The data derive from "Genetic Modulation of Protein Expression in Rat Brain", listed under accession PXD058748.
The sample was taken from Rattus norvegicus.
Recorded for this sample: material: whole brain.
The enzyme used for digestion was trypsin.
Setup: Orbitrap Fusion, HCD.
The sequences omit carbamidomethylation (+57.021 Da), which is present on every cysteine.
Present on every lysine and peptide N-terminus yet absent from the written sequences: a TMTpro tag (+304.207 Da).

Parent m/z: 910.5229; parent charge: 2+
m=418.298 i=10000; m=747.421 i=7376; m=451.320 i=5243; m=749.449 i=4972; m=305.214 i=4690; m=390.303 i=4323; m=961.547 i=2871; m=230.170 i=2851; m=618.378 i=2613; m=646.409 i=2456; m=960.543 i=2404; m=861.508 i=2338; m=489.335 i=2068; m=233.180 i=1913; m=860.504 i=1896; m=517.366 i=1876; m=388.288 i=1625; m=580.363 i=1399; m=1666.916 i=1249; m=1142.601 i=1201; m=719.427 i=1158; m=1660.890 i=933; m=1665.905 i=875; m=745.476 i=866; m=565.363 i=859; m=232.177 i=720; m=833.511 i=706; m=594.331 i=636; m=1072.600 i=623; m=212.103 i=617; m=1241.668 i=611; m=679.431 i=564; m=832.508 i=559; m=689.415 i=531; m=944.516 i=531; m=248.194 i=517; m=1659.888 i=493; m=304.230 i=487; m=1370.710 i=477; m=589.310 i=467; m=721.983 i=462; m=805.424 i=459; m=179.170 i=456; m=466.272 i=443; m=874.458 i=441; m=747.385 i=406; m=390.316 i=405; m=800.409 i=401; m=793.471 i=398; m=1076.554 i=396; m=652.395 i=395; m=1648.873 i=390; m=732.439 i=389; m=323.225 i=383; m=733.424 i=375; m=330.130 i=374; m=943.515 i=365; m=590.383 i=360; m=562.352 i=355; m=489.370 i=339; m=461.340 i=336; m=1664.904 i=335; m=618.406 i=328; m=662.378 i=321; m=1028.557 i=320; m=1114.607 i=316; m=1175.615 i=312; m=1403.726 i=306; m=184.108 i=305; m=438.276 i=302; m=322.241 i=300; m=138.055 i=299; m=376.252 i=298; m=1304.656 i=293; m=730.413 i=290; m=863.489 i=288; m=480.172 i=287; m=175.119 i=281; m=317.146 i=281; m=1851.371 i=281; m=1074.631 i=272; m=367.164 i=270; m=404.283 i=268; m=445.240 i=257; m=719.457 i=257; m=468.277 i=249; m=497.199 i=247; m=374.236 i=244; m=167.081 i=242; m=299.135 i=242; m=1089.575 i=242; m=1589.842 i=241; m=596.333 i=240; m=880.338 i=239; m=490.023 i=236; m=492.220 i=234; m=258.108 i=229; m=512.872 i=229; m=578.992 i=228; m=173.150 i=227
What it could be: {"LAEEIPNPSNK": 0.99}
Mods: only the fixed ones; Calculated mass: 1819.0337 Da; Precursor mass error: -1.3 ppm; Intensity explained: 56%; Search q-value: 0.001; Protein match: Importin-13 (Ipo13, A0A8I6ADX9); Organism: Rattus norvegicus; Neutral mass: 1819.031 Da
Fragment matches: 418.298: b1, 747.421: b4, 451.320: y1, 749.449: y4, 305.214: tag ion, 390.303: a1, 961.547: y6 M+1, 618.378: b3, 960.543: y6, 489.335: b2, 860.504: b5, 719.427: a4, 565.363: y2, 212.103: int PN, 832.508: a5, 652.395: y3, 330.130: int AEE, 943.515: y6-NH3, 590.383: a3, 461.340: a2, 184.108: int PN-CO, 863.489: y5, 299.135: int NPS